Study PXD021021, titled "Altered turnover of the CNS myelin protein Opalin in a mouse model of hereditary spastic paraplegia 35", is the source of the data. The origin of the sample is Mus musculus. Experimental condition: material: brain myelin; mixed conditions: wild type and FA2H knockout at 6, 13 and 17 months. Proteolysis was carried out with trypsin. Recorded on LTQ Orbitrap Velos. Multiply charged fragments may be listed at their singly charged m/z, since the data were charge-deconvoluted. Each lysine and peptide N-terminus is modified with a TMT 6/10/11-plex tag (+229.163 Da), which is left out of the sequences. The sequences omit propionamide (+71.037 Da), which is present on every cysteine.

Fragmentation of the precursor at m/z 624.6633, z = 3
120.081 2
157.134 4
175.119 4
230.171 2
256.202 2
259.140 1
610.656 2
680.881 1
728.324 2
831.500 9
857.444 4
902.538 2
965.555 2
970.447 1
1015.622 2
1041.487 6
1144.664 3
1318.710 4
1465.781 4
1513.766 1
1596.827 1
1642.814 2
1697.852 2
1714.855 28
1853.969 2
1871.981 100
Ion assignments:
175.119 y1
728.324 y5
970.447 y7
1041.487 y8
1513.766 y10
831.500 b3
902.538 b4
1015.622 b5
1144.664 b6
1318.710 b7
1465.781 b8
1596.827 b9
259.140 y2-NH3
1871.981 precursor
120.081 imm. F
230.171 tag ion
Likeliest peptide: EKDAIECFMTR (confidence 0.99)
Precursor error: -0.3 ppm
Matched intensity: 75%
Bond coverage: 9 of 10
Species: Mus musculus
Precursor neutral mass: 1870.968 Da
Residues the ladder does not order: K2-D3